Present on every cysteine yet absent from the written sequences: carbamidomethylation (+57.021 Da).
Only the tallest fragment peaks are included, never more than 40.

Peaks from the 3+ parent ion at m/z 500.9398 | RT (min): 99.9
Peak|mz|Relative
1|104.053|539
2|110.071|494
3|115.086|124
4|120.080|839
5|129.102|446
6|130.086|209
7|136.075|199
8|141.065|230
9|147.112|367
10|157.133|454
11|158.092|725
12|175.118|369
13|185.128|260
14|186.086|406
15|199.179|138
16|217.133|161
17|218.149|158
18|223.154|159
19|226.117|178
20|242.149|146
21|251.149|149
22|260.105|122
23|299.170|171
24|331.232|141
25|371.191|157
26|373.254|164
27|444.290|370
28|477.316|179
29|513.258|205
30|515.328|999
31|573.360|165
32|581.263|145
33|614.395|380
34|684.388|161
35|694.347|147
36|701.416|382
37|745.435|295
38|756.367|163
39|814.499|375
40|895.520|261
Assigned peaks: y1 +R (175.118); y3 +VV (373.254); y4 +A (444.290); y5 +A (515.328); y6 +V (614.395); y7 +M (745.435); b2 +AL (185.128); b7 (756.367); y1-NH3 (158.092); a2 (157.133); int PQ (226.117); int VAA (242.149); int MQ (260.105); imm M (104.053)
Best candidate: ALMQSPQMVAAVVR (confidence 99%)
PTMs: none
Explained intensity: 44%
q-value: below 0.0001
From protein: Junction plakoglobin a (JUP, A0A671TTF4)
Position in protein: 165-178
Taxon: Sparus aurata
Precursor neutral mass: 1499.798 Da
Order not shown by the fragments: A1-L2, M3-Q7

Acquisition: The sample under study is from Sparus aurata. Experimental condition: material: skin mucus; treatment: hypoxia. The protein sample was treated with trypsin for digestion. The instrument was Q Exactive.